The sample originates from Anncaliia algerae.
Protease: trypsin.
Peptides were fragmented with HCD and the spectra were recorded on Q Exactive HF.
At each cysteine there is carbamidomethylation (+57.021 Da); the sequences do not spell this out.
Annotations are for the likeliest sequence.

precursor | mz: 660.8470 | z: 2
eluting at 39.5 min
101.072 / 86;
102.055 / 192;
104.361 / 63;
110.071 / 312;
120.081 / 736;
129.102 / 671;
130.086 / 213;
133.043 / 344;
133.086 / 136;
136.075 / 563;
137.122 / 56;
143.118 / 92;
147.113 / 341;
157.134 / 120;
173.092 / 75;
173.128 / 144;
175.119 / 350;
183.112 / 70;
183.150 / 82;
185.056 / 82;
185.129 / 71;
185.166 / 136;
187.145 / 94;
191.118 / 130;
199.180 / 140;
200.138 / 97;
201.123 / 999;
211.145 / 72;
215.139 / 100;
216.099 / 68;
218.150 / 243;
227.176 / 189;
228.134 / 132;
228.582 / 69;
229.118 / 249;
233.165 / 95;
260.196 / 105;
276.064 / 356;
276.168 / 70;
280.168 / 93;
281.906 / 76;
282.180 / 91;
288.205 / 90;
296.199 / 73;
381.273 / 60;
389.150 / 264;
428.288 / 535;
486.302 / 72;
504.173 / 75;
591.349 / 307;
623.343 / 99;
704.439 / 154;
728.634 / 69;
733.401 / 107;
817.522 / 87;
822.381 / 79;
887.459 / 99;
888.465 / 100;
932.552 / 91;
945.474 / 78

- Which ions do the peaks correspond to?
  129.10	y1-H2O
130.09	y1-NH3
133.04	immonium C(cam)
136.08	immonium Y
147.11	y1
200.14	y2-H2O
201.12	a2
218.15	y2
229.12	b2
282.18	int(PIA)
389.15	b3
428.29	y4
504.17	b4
591.35	y5
704.44	y6
817.52	y7
932.55	y8

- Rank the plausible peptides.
  #1 DICDLIYPIAK (prob. 99%)

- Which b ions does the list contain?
  b2, b3 and b4.

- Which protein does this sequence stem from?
  Uncharacterized protein (H312_00122, A0A059F631), residues 82 to 92.

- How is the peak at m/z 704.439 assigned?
  At m/z 704.439 the ion is y6, which denotes the last 6 residues (IYPIAK), charge 1+.

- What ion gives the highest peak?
  The peak at m/z 201.123 is assigned to a2, which represents the first 2 residues (DI), charge 1+, minus CO.